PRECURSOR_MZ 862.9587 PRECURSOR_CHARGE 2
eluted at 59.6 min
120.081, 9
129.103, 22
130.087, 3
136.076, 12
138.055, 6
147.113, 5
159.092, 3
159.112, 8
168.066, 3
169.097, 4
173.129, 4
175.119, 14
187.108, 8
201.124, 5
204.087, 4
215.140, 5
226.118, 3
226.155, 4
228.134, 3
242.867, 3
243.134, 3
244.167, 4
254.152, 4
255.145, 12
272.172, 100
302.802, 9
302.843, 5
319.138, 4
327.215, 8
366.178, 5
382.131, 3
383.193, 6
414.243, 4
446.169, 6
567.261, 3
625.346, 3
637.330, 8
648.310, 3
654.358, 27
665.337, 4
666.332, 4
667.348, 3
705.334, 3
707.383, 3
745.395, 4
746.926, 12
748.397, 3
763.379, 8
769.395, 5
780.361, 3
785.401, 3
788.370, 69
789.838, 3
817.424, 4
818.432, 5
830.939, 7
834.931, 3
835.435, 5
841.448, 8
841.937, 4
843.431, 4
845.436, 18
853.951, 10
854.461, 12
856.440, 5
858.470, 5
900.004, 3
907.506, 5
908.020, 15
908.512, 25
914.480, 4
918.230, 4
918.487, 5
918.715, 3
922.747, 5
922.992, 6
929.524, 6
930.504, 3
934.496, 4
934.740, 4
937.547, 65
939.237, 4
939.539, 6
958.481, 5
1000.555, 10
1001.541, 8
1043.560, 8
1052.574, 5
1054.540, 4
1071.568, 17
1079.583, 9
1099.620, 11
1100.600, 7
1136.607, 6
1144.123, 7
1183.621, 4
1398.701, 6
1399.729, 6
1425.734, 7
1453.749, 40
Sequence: GIRSQMDGLIPGVEPR - almost certain
Mods: none; Elemental formula: C73H125N23O23S; Calculated monoisotopic mass: 1723.9039 Da; Bond coverage: 9 of 15; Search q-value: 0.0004; From protein: Nucleolar protein 58 (Nop58, Q6DFW4); Protein's organism: Mus musculus; Measured neutral mass: 1723.903 Da; Order taken from the database: G1-R3, G8-L9, P11-E14
Fragment ions: 175.119 is y1 +R, 272.172 is y2 +P, 654.358 is y6, 937.547 is y9 +GLI, 1052.574 is y10 +D, 1183.621 is y11 +M, 1398.701 is y13 +SQ, 327.215 is b3 +GIR, 414.243 is b4 +S, 788.370 is b7 +QMD, 958.481 is b9 +GL, 1071.568 is b10 +I, 1453.749 is b14, 255.145 is y2-NH3, 637.330 is y6-NH3, 769.395 is y14-NH3(2+), 1054.540 is b10-NH3, 853.951 is precursor-H2O(2+), 254.152 is int. PGV, 383.193 is int. PGVE

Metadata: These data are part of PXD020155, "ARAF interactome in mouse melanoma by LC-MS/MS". Sample species: Mus musculus. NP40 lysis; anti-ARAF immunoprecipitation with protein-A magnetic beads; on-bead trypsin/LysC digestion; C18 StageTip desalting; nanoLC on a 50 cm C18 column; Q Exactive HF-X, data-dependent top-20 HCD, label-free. The sample: strain: NRAS-mutated mouse melanoma cells; material: cultured melanoma cells; medium: HAM F-12 with 10% fetal bovine serum; extract: anti-ARAF immunoprecipitation, on-bead tryptic digest. Proteolysis was carried out with trypsin. Fragmentation by HCD; spectra measured on Q Exactive HF-X.